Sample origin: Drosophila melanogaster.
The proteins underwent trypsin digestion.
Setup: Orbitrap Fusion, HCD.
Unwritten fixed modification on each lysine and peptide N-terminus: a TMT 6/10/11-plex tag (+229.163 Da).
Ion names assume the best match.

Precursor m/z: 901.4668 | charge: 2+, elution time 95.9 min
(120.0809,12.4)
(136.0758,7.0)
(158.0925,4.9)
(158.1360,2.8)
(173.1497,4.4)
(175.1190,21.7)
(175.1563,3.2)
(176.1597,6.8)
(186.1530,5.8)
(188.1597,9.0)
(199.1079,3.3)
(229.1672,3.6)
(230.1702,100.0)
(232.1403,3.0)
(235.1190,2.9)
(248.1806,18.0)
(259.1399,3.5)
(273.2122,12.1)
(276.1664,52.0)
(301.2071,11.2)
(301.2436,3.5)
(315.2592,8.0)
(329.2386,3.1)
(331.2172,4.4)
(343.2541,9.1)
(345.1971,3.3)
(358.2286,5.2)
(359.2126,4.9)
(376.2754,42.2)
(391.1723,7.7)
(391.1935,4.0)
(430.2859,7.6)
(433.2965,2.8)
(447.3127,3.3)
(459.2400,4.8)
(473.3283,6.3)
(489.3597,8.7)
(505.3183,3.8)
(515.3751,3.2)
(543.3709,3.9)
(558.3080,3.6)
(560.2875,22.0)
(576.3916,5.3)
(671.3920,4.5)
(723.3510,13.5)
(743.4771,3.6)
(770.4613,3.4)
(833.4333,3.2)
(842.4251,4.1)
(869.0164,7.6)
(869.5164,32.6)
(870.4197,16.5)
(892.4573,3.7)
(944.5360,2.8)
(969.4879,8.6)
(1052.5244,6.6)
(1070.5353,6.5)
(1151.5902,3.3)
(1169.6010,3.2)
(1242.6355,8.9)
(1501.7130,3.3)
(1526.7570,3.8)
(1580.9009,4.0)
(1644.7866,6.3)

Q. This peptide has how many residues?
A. A total of 14 residues.

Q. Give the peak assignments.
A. 175.1190: y_1, 276.1664: y_2, 391.1935: y_3, 833.4333: y_7, 1242.6355: y_10, 1501.7130: y_13, 301.2071: b_1, 560.2875: b_4, 723.3510: b_5, 870.4197: b_6, 969.4879: b_7, 1070.5353: b_8, 1169.6010: b_9, 1526.7570: b_12, 158.0925: y_1-NH3, 259.1399: y_2-NH3, 1052.5244: b_8-H2O, 1151.5902: b_9-H2O, 273.2122: a_1, 842.4251: a_6, 892.4573: precursor-H2O^2, 120.0809: imm. F, 136.0758: imm. Y, 230.1702: cleaved tag

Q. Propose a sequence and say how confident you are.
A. ASGDYFVTVIEDTR 99%

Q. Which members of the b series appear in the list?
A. b1, b4, b5, b6, b7, b8, b9 and b12.